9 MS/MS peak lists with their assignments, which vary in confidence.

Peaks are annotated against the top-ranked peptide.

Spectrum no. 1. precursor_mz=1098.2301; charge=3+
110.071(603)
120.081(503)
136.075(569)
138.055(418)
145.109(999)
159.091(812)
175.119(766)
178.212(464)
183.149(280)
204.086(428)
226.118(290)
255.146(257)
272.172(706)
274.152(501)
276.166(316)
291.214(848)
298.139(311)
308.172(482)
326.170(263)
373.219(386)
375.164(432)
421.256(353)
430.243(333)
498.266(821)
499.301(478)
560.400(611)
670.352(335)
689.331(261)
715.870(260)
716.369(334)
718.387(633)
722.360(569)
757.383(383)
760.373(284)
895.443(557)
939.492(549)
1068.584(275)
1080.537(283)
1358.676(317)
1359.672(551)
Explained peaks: 136.08 Y immonium, 145.11 intact tag, 159.09 W immonium, 274.15 b1, 291.21 y1, 298.14 int. PAE, 326.17 int. IDP, 373.22 b2, 560.40 y3, 670.35 b5, 757.38 b6, 939.49 b8-H2O, 1068.58 y7
Top hit: [+144.1021]-EVPAESVTVWIDPLDATQEYTEDLRK[+144.1021] (90%)
Theoretical neutral mass: 3291.6754 Da
Bonds covered: 7 of 25
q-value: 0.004
Neutral mass: 3291.668 Da

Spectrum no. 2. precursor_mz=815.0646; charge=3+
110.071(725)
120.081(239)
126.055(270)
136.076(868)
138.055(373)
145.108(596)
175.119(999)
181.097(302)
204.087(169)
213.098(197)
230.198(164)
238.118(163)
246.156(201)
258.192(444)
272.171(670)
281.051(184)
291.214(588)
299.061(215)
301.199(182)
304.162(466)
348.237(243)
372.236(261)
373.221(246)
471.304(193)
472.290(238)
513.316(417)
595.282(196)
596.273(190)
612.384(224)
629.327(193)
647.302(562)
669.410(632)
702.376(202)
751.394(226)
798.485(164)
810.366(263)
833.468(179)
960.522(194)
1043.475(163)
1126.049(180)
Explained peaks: nothing assigned
Top hit: not identified
Neutral mass: 2442.172 Da

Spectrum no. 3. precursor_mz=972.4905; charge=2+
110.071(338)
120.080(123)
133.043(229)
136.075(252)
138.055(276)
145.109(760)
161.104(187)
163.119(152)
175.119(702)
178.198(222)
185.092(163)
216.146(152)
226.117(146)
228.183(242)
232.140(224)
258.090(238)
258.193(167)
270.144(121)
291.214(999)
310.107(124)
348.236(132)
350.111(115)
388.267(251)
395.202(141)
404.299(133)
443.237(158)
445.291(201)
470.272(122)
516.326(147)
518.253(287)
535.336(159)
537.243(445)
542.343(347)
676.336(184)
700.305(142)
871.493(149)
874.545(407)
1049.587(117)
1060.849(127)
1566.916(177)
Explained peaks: 133.04 C(cam) immonium, 136.08 Y immonium, 145.11 intact tag, 291.21 y1, 348.24 y2, 445.29 y3, 537.24 b3, 542.34 y4, 700.31 b4
Top hit: [+144.1021]-NYDYILSTGC[+57.0215]APPGK[+144.1021] (80%)
Neutral mass: 1942.966 Da

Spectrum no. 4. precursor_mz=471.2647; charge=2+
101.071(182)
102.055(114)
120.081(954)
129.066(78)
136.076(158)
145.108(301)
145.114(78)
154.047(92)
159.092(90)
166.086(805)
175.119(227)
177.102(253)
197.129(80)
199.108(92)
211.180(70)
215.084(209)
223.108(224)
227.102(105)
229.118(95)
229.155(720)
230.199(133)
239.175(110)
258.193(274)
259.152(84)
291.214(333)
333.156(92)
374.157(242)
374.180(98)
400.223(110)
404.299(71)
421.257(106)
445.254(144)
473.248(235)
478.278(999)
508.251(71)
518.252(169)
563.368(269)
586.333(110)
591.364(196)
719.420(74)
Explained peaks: nothing assigned
Top hit: not identified
Neutral mass: 940.515 Da

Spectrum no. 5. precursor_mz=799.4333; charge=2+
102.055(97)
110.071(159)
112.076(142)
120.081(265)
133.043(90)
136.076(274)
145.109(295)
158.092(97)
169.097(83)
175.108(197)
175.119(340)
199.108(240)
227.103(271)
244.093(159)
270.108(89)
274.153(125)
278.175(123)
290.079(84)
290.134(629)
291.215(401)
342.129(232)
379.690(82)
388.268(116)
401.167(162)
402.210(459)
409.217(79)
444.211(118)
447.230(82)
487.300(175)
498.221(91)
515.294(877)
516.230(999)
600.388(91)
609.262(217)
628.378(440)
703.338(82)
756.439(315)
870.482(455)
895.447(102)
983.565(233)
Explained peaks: nothing assigned
Top hit: unassigned
Neutral mass: 1596.852 Da

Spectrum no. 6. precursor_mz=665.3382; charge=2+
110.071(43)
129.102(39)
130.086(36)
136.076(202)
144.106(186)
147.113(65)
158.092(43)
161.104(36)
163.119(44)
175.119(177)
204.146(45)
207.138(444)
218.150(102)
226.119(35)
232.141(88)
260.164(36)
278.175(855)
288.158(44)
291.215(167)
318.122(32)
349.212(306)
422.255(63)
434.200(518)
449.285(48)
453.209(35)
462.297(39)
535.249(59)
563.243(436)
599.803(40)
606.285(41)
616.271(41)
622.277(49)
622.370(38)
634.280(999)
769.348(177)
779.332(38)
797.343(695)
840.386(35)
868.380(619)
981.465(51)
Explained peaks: nothing assigned
Top hit: no confident match
Neutral mass: 1328.662 Da

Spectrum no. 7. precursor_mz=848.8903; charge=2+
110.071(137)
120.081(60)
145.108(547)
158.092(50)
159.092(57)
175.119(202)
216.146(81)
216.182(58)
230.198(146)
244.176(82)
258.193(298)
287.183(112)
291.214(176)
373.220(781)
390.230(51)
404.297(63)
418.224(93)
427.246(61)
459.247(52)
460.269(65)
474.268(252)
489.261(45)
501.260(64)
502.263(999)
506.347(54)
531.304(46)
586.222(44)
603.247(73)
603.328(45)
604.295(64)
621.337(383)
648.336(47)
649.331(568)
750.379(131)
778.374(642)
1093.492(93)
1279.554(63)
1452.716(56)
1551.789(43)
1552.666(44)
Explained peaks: nothing assigned
Top hit: no peptide assigned
Neutral mass: 1695.766 Da

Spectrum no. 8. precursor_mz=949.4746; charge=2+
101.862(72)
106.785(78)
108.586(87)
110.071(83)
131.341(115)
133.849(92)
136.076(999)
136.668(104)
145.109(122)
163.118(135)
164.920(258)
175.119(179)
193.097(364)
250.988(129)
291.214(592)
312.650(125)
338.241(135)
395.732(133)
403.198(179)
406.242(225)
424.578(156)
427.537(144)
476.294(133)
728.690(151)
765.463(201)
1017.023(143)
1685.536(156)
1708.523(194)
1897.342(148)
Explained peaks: nothing assigned
Top hit: unassigned
Neutral mass: 1896.935 Da

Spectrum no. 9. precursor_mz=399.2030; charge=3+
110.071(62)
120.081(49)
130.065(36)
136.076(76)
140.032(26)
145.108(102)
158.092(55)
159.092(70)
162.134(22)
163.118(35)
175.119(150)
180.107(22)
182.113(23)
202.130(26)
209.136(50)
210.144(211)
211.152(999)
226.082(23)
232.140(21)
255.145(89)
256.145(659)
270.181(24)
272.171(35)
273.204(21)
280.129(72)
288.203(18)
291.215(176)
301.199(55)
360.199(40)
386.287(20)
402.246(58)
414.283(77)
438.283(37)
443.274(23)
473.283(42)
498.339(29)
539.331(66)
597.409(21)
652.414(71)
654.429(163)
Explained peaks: nothing assigned
Top hit: no peptide assigned
Neutral mass: 1194.587 Da

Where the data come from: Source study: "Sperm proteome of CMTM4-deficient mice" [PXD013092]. The sample derives from Mus musculus. Cmtm4 knockout mice made by CRISPR-Cas9 show male infertility. Sperm proteins from pooled knockout and wild-type mice were compared by iTRAQ-labelled quantitative proteomics. The sample: material: sperm; itraq mix: Cmtm4 knockout and wild type. Peptides were produced with trypsin as the protease. The instrument used was Q Exactive.